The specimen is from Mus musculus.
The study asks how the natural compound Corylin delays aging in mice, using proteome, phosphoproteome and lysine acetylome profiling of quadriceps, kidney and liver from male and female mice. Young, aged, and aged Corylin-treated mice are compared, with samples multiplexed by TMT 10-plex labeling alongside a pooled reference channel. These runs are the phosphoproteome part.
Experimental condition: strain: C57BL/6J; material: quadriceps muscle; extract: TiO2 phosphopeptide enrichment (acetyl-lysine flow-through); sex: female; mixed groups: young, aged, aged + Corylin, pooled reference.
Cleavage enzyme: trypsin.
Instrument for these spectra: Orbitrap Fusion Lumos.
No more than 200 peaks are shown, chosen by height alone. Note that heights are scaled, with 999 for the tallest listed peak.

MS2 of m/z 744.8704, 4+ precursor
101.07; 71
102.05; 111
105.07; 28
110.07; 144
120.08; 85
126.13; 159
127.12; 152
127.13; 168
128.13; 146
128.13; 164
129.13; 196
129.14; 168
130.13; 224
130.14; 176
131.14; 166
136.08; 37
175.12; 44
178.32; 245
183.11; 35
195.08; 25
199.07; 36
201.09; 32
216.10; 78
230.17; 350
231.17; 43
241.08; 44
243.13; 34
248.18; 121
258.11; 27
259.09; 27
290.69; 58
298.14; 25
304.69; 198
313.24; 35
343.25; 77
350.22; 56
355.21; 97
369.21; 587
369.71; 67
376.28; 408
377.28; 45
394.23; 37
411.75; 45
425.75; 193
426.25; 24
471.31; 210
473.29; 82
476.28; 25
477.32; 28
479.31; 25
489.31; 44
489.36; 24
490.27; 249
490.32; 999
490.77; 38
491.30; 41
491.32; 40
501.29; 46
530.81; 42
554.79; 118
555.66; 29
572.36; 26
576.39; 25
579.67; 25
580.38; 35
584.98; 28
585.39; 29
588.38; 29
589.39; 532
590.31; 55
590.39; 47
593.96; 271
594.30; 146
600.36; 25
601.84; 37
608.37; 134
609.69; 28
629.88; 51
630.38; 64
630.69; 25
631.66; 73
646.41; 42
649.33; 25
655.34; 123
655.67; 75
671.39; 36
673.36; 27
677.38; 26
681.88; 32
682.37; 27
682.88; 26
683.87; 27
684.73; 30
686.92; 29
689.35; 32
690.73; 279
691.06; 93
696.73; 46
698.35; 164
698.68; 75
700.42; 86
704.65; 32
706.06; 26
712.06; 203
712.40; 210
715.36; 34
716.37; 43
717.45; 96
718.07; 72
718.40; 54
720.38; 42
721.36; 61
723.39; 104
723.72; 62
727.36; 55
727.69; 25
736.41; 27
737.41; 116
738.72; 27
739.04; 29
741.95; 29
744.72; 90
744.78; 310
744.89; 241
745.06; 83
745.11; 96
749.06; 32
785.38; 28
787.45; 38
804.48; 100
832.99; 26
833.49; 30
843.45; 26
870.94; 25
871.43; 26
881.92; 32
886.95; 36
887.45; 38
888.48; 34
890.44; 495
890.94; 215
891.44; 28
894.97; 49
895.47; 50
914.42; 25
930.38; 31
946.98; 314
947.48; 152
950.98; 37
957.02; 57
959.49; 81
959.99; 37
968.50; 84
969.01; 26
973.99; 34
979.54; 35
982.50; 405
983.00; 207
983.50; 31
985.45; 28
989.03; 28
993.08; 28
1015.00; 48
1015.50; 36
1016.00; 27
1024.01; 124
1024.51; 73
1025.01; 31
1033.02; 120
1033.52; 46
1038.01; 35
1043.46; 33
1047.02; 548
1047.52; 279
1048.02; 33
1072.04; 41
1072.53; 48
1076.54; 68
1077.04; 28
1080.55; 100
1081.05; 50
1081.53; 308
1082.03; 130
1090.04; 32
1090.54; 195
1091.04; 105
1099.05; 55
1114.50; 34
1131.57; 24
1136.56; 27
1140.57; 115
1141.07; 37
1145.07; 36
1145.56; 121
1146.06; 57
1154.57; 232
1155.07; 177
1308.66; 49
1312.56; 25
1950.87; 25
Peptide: (tmt)-IQHELEEAEERADIAES(ph)QVNK(tmt), low, 50% / (tmt)-LQHELEEAEERADIAES(ph)QVNK(tmt), low, 50%
The sequence fits with Ile and with Leu.
Explained peaks (top candidate): 101.07 is Imm-Q | 102.05 is Imm-E | 110.07 is Imm-H | 126.13 is reporter ion | 127.12 is reporter ion | 127.13 is reporter ion | 128.13 is reporter ion | 128.13 is reporter ion | 129.13 is reporter ion | 129.14 is reporter ion | 130.13 is reporter ion | 130.14 is reporter ion | 131.14 is reporter ion | 201.09 is int EA | 230.17 is cleaved tag | 231.17 is cleaved tag 13C | 241.08 is int EE-H2O | 243.13 is int EL | 259.09 is int EE | 304.69 is b3++ | 343.25 is b1 | 369.21 is b4++ | 369.71 is b4++ 13C | 376.28 is y1 | 377.28 is y1 13C | 425.75 is b5++ | 426.25 is b5++ 13C | 471.31 is b2 | 473.29 is y2-NH3 | 490.27 is b6++ | 490.32 is y2 | 490.77 is b6++ 13C | 491.32 is y2 13C | 554.79 is b7++ | 572.36 is y3-NH3 | 580.38 is a3 | 589.39 is y3 | 590.31 is b8++ | 590.39 is y3 13C | 593.96 is b13+++ | 594.30 is b13+++ 13C | 608.37 is b3 | 631.66 is b14+++ | 655.34 is b15+++ | 655.67 is b15+++ 13C | 698.35 is b16+++ | 698.68 is b16+++ 13C | 700.42 is y4-NH3 | 717.45 is y4 | 720.38 is parent-H3PO4++++ | 737.41 is b4 | 881.92 is b13-NH3++ | 890.44 is b13++ | 890.94 is b13++ 13C | 891.44 is b13++ 13C2 | 946.98 is b14++ | 947.48 is b14++ 13C | 973.99 is b15-NH3++ | 979.54 is b6 | 982.50 is b15++ | 983.00 is b15++ 13C | 983.50 is b15++ 13C2 | 1015.00 is y16-H3PO4++ | 1015.50 is y16-H3PO4++ 13C | 1016.00 is y16-H3PO4++ 13C2 | 1038.01 is b16-H2O++ | 1047.02 is b16++ | 1047.52 is b16++ 13C | 1048.02 is b16++ 13C2 | 1081.53 is b17-H3PO4++ | 1082.03 is b17-H3PO4++ 13C | 1145.56 is b18-H3PO4++ | 1146.06 is b18-H3PO4++ 13C | 1308.66 is b9